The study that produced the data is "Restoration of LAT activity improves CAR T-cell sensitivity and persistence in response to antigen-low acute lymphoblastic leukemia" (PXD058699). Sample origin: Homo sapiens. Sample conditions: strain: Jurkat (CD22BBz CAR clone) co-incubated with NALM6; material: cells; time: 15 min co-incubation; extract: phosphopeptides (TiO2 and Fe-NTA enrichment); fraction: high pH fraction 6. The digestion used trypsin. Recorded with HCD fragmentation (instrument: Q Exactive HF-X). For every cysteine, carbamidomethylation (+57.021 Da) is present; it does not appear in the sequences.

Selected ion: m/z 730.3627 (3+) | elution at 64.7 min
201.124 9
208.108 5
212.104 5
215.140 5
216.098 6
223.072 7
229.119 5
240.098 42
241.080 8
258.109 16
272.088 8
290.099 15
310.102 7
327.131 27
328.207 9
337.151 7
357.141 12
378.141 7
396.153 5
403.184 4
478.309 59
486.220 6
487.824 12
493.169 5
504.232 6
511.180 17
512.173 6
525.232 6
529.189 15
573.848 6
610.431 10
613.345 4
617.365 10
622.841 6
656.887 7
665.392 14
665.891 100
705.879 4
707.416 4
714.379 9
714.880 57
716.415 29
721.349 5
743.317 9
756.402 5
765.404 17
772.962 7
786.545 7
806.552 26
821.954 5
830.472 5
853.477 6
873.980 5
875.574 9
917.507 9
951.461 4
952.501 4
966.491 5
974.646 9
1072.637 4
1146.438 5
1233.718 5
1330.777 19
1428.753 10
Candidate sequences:
- EQSSDLTPSGDVS[Phospho]PVK[Label:2H(4)]PLSR[Label:13C(6)] | firm, 99%
Modifications: phosphorylation on S13, a SILAC label on K16 and a heavy SILAC label on R20 | Precursor error: +0.2 ppm | Intensity explained: 78% | Backbone bonds with an ion: 8 of 19 | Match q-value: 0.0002 | Protein match: Microprocessor complex subunit DGCR8 (DGCR8, Q8WYQ5) | Location: 365-384 | Neutral mass: 2188.066 Da | Residues the ladder does not order: E1-Q2, S3-D5, P8-S9, G10-S13, P14-V15, P17-R20
Peak identities: int. LS = 201.124, int. LT = 215.140, int. QS = 216.098, int. DL = 229.119, b2-H2O = 240.098, b2-NH3 = 241.080, b2 = 258.109, int. SSD-H2O = 272.088, int. SSD = 290.099, b3-H2O = 327.131, int. PSGD = 357.141, int. SSDL = 403.184, y4 = 478.309, y9-H3PO4(2+) = 487.824, b5-H2O = 529.189, y11-H3PO4(2+) = 573.848, y5 = 610.431, y12-H3PO4(2+) = 617.365, y11(2+) = 622.841, y13-H3PO4(2+) = 665.891, y13-H2O(2+) = 705.879, y13(2+) = 714.880, y14-H3PO4(2+) = 716.415, b7-H2O = 743.317, y14-H2O(2+) = 756.402, y14(2+) = 765.404, y15-H3PO4(2+) = 772.962, y7 = 806.552, y15(2+) = 821.954, y16-H3PO4(2+) = 830.472, y17-H3PO4(2+) = 873.980, y8-H3PO4 = 875.574, y18-H3PO4(2+) = 917.507, y18(2+) = 966.491, y9-H3PO4 = 974.646, y12-H3PO4 = 1233.718, y13-H3PO4 = 1330.777, y13 = 1428.753